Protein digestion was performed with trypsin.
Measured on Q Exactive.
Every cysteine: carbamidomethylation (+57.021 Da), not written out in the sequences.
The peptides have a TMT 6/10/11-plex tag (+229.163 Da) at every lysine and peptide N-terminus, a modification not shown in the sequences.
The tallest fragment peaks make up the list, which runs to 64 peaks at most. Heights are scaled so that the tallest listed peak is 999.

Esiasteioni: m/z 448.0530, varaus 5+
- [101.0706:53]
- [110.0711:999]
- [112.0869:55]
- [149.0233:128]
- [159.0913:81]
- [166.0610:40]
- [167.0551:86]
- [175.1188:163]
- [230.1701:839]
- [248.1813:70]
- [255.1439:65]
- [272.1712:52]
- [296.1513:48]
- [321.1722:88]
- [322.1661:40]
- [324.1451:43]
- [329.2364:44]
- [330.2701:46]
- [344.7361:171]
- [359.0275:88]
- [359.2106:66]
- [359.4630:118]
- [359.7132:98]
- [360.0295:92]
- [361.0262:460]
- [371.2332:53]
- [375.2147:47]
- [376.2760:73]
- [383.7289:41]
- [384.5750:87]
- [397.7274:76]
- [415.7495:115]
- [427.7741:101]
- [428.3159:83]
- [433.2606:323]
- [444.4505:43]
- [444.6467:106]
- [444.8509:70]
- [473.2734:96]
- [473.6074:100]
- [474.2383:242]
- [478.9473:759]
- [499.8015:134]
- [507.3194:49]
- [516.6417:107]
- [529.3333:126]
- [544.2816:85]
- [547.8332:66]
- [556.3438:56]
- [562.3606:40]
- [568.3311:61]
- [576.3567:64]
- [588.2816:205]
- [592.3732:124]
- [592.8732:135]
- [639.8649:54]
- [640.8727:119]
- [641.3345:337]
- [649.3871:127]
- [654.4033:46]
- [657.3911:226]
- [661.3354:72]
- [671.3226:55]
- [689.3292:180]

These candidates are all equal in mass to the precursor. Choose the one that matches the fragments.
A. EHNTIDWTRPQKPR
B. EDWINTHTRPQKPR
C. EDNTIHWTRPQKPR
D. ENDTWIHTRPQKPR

The answer is EDNTIHWTRPQKPR, option C.

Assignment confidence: 99%
Ions assigned: 110.07 Imm-H; 230.17 tag ion; 478.95 y9+++; 433.26 y8+++; 474.24 b2+; 588.28 b3+; 689.33 b4+; 175.12 y1+; 649.39 y8++; 640.87 y8-NH3++; 516.64 y10+++; 444.65 precursor-NH3^5; 427.77 y5++; 159.09 Imm-W; 661.34 a4+; 444.85 precursor-NH3^5 isotope; 359.21 b1+; 547.83 y7-NH3++; 255.14 y2-NH3+; 556.34 y7++; 671.32 b4-H2O+; 112.09 Imm-R-NH3; 101.07 Imm-Q; 371.23 y7+++; 272.17 y2+; 296.15 internal HW-CO; 444.45 precursor-H2O^5; 324.15 internal HW